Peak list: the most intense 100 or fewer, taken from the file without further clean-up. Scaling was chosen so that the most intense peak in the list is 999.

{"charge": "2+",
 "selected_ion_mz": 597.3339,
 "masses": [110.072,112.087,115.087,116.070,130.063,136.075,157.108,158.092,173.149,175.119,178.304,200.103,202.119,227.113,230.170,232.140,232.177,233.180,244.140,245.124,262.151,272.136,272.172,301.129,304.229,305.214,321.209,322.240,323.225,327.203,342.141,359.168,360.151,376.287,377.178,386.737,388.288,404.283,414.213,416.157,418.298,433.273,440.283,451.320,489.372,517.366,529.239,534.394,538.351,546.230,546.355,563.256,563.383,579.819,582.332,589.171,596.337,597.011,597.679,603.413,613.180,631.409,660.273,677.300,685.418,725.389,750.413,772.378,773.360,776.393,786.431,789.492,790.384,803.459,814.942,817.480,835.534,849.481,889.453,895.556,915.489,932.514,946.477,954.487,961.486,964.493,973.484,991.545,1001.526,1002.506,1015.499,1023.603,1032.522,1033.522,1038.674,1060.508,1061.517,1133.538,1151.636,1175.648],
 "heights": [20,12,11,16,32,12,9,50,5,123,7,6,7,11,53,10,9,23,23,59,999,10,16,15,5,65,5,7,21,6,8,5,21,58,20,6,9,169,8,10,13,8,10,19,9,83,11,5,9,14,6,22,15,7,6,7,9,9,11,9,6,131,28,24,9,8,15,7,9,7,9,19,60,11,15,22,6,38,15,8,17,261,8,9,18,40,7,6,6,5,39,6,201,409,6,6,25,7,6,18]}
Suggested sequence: [TMTpro]-VLNWDSR
ID confidence: firm
Chemical formula: C47[13C]7H85N13[15N]2O15 | Calculated mass: 1192.6525 Da | Explained intensity: 61% | From protein: Ras-related protein Rab-32 (Rab32, Q9CZE3) | Species: Mus musculus | Stretches of unproven order: none
Peak identities: 175.119 = y1, 262.151 = y2, 377.178 = y3, 563.256 = y4, 677.300 = y5, 790.384 = y6, 404.283 = b1, 517.366 = b2, 631.409 = b3, 932.514 = b5, 157.108 = y1-H2O, 158.092 = y1-NH3, 244.140 = y2-H2O, 245.124 = y2-NH3, 359.168 = y3-H2O, 360.151 = y3-NH3, 546.230 = y4-NH3, 660.273 = y5-NH3, 772.378 = y6-H2O, 773.360 = y6-NH3, 915.489 = b5-NH3, 376.287 = a1, 489.372 = a2, 603.413 = a3, 301.129 = NW internal, 414.213 = LNW internal, 416.157 = NWD internal, 529.239 = LNWD internal, 112.087 = Imm-R-NH3, 305.214 = intact tag

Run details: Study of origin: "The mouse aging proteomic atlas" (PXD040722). The biological material was derived from Mus musculus. Sample conditions: strain: C57BL/6J; genotype: wild type; mixed in run: ages 6, 15, 24 and 30 months. Protein digestion was performed with trypsin. The instrument in this experiment was Orbitrap Fusion Lumos.